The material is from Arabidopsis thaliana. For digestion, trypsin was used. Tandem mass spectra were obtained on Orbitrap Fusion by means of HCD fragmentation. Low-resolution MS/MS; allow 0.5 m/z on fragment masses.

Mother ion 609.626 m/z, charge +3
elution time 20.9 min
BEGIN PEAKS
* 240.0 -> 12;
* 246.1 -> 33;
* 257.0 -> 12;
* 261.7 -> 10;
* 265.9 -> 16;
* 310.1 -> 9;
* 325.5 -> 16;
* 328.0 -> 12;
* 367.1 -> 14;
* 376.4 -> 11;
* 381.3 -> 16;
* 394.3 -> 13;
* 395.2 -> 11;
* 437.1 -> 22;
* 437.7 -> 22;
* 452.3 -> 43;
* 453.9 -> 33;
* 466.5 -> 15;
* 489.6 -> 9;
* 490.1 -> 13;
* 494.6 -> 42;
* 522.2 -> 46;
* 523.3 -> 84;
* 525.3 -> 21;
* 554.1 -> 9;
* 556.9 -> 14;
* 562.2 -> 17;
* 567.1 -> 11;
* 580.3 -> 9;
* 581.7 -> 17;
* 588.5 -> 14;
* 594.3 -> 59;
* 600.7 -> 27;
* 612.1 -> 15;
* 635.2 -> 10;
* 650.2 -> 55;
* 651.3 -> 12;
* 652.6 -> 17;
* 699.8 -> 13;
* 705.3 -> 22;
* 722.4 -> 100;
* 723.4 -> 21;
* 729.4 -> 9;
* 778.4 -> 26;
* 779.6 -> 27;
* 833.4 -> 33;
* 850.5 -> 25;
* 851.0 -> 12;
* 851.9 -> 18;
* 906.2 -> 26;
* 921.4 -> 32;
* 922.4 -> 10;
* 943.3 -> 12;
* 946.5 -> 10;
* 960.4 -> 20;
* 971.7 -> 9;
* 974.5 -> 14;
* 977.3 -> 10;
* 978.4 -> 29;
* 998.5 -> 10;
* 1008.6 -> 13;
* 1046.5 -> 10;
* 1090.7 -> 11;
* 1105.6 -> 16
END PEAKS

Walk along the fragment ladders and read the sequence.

Since the precursor at m/z 609.626 has charge 3+, its neutral mass is 1825.856 Da.

Starting from water plus a proton (19.018), the y series reads from the C-terminus:
y 452.3: +433.3 = an unassigned stretch
y 523.3: +71.0 = A
y 594.3: +71.0 = A
y 722.4: +128.1 = K/Q
y 850.5: +128.1 = K/Q
y 921.4: +70.9 = A
Difference between MH+ and the last y ion: 905.5 = an unassigned stretch

Here is the b series, read from the N-terminus and starting from a proton (1.007):
b2 265.9: +264.9 = perhaps H + K/Q (order unknown)
b3 394.3: +128.4 = K/Q
b4 522.2: +127.9 = K/Q
b5 650.2: +128.0 = K/Q
b6 778.4: +128.2 = K/Q
b7 906.2: +127.8 = K/Q
b8 977.3: +71.1 = A
b9 1105.6: +128.3 = K/Q

These steps get as far as <gap 264.9>(K/Q)(K/Q)(K/Q)(K/Q)(K/Q)A(K/Q)(K/Q)AA<gap 433.3>, leaving the gaps open.

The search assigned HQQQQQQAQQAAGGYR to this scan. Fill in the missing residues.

264.9 Da is HQ, whose residues add up to 265.117.
433.3 Da is GGYR, whose residues add up to 433.207.
Total: 1825.857 Da calculated, 1825.856 Da from the precursor.

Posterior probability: 0.99
Matched peaks:
y4: 452.3
y5: 523.3
y6: 594.3
y7: 722.4
y8: 850.5
y9: 921.4
y10^2+: 525.3
b2: 265.9
b3: 394.3
b4: 522.2
b4^2+: 261.7
b5: 650.2
b6: 778.4
b7: 906.2
b7^2+: 453.9
b8: 977.3
b8^2+: 489.6
b9: 1105.6
y7-17: 705.3
b5 isotope: 651.3
y7 isotope: 723.4
y9 isotope: 922.4